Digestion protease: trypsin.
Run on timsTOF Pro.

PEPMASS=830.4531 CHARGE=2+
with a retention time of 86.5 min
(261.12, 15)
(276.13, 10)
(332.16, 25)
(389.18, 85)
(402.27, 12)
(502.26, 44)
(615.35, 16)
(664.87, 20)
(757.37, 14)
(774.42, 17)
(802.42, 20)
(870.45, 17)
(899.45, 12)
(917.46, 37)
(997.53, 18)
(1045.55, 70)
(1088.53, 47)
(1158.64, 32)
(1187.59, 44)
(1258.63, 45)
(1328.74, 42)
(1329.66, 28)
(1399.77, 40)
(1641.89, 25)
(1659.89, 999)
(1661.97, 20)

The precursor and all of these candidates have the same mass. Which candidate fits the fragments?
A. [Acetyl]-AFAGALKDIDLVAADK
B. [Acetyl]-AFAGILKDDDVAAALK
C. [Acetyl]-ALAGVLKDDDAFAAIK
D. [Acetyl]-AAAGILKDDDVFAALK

B, [Acetyl]-AFAGILKDDDVAAALK.

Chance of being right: 0.99
Peaks accounted for:
b2: 261.12
internal-FAG: 276.13
b3: 332.16
b4: 389.18
y4: 402.27
b5: 502.26
b6: 615.35
y13++: 664.87
y8: 802.42
y9-H2O: 899.45
y9: 917.46
y10: 1045.55
b10: 1088.53
y11: 1158.64
b11: 1187.59
b12: 1258.63
y13: 1328.74
b13: 1329.66
y14: 1399.77
precursor: 1659.89